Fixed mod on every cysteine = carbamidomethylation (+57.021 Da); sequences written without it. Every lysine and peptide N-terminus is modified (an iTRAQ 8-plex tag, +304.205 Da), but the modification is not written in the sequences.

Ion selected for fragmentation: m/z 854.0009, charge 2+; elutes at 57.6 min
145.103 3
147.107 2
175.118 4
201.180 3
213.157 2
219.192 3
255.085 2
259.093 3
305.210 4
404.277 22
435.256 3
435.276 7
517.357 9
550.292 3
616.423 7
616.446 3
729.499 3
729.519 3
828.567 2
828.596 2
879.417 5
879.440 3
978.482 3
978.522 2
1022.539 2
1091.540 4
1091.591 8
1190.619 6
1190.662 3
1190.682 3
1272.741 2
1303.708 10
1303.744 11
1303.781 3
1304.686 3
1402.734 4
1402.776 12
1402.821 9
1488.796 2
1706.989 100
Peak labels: {"175.118": "y1", "435.276": "y3", "550.292": "y4", "879.417": "y7", "978.482": "y8", "1091.591": "y9", "1190.662": "y10", "1303.708": "y11", "404.277": "b1", "517.357": "b2", "616.423": "b3", "729.519": "b4", "828.596": "b5", "1272.741": "b9", "1706.989": "precursor", "305.210": "whole tag"}
Candidate sequences:
* VLVLVAEEDFLR (confidence 0.99)
Molecular formula: C72[13C]7H131N18[15N]O22
Calculated monoisotopic mass: 1705.9921 Da
Intensity explained: 67%
Bonds covered: 8 of 11
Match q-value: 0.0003
Source protein: Alpha/beta hydrolase fold-3 domain-containing protein (Ahy_B10g103517, A0A444X3U8)
Species: Arachis hypogaea
Measured neutral mass: 1705.987 Da
Order not shown by the fragments: A6-E8, F10-L11

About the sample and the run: The sample derives from Arachis hypogaea. The sample: run type: fraction series; material: shell; extract: high-pH reversed-phase peptide fraction; itraq channels: mixed treatment conditions. The proteins underwent trypsin digestion. Note that the instrument was TripleTOF 5600.